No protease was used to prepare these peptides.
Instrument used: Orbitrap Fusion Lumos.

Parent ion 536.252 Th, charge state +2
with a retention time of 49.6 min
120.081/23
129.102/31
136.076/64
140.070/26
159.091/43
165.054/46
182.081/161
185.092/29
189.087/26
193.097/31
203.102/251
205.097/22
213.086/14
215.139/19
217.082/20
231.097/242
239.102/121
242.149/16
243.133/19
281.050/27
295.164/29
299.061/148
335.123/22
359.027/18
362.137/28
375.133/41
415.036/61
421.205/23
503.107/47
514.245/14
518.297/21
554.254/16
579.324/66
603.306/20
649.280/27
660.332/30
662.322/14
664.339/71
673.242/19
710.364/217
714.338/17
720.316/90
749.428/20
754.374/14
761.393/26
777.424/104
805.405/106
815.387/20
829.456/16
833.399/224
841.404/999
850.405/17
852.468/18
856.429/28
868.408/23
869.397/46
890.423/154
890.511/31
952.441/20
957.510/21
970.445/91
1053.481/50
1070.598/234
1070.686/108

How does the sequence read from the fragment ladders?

Taking the precursor at m/z 536.252 with its charge of 2+, we get a neutral mass of 1070.489 Da.

y ions: C-terminus first, starting mass water plus a proton (19.018):
y1 182.081: +163.063 = Y
y2 239.102: +57.021 = G
y ion 579.324: +340.222 = a gap, not read here
y ion 710.364: +131.040 = M
y ion 841.404: +131.040 = M
y ion 970.445: +129.041 = E
Last y ion to MH+: 101.05 = T

b ladder (N-terminus first), start = proton (1.007):
b2 231.097: +230.090 = a gap that fits E + T, or M + V (order open)
b3 362.137: +131.040 = M
b5 649.280: +287.143 = a gap that fits M + R, or T + W (order open)
b6 720.316: +71.036 = A
b7 833.399: +113.083 = L/I
b8 890.423: +57.024 = G
Subtracting water and the last b ion from MH+: 163.06 = Y

Between the cleavages of b 649.280 and y 579.324, by the precursor mass: 156.10 = R

The matching peptide is TEMMRALGY; 1070.489 Da is its calculated mass. The ladders do not distinguish L from I.

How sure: high
Peak annotations: 841.404 y_7 | 203.102 a_2 | 231.097 b_2 | 833.399 b_7 | 710.364 y_6 | 182.081 y_1 | 890.423 b_8 | 239.102 y_2 | 805.405 a_7 | 970.445 y_8 | 720.316 b_6 | 579.324 y_5 | 136.076 imm Y | 362.137 b_3 | 649.280 b_5 | 421.205 y_7²⁺ | 815.387 b_7-H2O | 952.441 y_8-H2O | 242.149 internal ALG | 213.086 b_2-H2O